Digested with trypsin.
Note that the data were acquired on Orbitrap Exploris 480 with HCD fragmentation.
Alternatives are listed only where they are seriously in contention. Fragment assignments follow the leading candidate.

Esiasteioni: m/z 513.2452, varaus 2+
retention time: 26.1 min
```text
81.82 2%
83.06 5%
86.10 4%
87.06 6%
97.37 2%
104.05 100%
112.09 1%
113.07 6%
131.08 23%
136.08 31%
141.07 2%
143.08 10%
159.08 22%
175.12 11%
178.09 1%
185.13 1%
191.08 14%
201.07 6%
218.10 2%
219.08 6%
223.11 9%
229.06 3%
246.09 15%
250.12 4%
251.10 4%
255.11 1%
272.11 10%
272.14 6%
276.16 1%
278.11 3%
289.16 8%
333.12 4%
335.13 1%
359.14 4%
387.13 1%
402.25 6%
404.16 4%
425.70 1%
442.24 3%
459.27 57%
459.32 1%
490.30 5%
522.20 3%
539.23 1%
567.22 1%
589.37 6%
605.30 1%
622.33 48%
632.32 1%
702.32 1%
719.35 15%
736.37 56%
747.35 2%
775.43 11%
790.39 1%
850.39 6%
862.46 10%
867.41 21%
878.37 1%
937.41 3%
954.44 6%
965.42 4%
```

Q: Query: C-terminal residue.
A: It is arginine (R).

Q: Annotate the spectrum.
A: 175.12 [y1] | 289.16 [y2] | 402.25 [y3] | 459.27 [y4] | 622.33 [y5] | 736.37 [y6] | 867.41 [y7] | 954.44 [y8] | 159.08 [b2] | 404.16 [b4] | 567.22 [b5] | 272.14 [y2-NH3] | 442.24 [y4-NH3] | 605.30 [y5-NH3] | 719.35 [y6-NH3] | 850.39 [y7-NH3] | 425.70 [y7-NH3++] | 141.07 [b2-H2O] | 272.11 [b3-H2O] | 387.13 [b4-NH3] | 131.08 [a2] | 539.23 [a5] | 191.08 [int(SM-CO)] | 201.07 [int(SM-H2O)] | 218.10 [int(MN-CO)] | 219.08 [int(SM)] | 246.09 [int(MN)] | 250.12 [int(NY-CO)] | 278.11 [int(NY)] | 333.12 [int(SMN)] | 335.13 [int(NYG)] | 86.10 [imm. L/I] | 87.06 [imm. N] | 104.05 [imm. M] | 112.09 [imm. R-NH3] | 136.08 [imm. Y]

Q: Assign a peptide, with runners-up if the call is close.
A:
1. ASMNYGLNR, high, 99%

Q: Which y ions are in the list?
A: y1, y2, y3, y4, y5, y6, y7 and y8.